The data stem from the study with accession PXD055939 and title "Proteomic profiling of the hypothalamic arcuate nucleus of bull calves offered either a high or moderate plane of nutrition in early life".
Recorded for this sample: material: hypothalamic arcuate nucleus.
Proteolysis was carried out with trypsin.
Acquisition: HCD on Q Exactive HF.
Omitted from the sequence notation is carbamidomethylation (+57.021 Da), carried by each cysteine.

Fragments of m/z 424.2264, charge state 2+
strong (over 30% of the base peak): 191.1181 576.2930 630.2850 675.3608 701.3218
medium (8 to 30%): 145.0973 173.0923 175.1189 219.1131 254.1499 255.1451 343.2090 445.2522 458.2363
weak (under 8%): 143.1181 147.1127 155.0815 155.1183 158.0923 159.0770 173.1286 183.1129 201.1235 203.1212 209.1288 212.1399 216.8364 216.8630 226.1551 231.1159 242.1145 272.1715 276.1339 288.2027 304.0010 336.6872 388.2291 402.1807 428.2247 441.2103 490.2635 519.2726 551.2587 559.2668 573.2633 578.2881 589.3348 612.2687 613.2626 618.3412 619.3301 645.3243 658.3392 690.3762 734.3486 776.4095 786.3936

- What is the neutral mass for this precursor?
  846.438 Da, calculated as (m/z − 1.00728) × 2.

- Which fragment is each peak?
  - 175.1189: y1 +R
- 388.2291: y3 +NV
- 445.2522: y4 +G
- 576.2930: y5 +M
- 675.3608: y6 +V
- 776.4095: y7 +T
- 173.0923: b2 +AT
- 158.0923: y1-NH3
- 428.2247: y4-NH3
- 559.2668: y5-NH3
- 658.3392: y6-NH3
- 155.0815: b2-H2O
- 254.1499: b3-H2O
- 145.0973: a2
- 402.1807: internal VMGN

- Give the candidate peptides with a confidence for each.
  ATVMGNVR, 0.99

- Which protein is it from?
  Glycoprotein hormones alpha chain (CGA, P01217), residues 96 to 103.

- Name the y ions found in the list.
  y1, y3, y4, y5, y6 and y7.